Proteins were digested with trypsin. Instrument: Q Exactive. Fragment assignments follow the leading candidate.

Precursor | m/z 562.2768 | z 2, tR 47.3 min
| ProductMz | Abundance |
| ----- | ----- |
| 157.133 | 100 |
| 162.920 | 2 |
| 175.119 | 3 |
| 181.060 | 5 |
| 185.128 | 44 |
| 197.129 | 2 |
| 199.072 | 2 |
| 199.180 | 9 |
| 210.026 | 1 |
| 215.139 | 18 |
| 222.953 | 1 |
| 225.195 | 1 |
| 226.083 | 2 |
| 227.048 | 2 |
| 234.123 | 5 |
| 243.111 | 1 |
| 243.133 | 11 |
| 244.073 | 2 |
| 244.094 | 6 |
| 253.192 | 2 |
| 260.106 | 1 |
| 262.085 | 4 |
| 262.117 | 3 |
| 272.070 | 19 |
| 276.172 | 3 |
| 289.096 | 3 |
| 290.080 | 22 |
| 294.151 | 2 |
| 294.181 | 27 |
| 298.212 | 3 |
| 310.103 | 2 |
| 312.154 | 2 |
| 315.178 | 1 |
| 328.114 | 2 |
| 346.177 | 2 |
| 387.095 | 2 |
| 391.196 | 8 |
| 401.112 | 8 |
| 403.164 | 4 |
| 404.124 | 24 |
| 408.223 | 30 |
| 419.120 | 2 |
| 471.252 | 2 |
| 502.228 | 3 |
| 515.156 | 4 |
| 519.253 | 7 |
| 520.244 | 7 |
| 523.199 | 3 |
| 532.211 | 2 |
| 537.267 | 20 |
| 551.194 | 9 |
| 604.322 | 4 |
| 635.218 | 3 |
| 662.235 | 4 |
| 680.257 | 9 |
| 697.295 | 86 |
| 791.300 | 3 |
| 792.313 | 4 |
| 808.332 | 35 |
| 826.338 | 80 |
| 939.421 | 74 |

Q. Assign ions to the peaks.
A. 294.181 y2, 408.223 y3, 537.267 y4, 697.295 y5, 826.338 y6, 939.421 y7, 185.128 b2, 298.212 b3, 276.172 y2-H2O, 391.196 y3-NH3, 519.253 y4-H2O, 520.244 y4-NH3, 808.332 y6-H2O, 157.133 a2, 215.139 int(LE-CO), 226.083 int(EN-H2O), 234.123 int(NF-CO), 243.133 int(LE), 244.094 int(EN), 262.085 int(EC[Carbamidomethyl]-CO), 262.117 int(NF), 272.070 int(EC[Carbamidomethyl]-H2O), 290.080 int(EC[Carbamidomethyl]), 401.112 int(EC[Carbamidomethyl]E-H2O), 403.164 int(LEC[Carbamidomethyl]), 404.124 int(C[Carbamidomethyl]EN), 419.120 int(EC[Carbamidomethyl]E), 551.194 int(C[Carbamidomethyl]ENF)

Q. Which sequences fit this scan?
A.
1. ALLEC[Carbamidomethyl]ENFK (confident, 99%)

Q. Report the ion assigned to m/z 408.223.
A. Peak at m/z 408.223, assigned y3: the last 3 residues (NFK), charge 1+.

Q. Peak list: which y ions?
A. y2, y3, y4, y5, y6 and y7.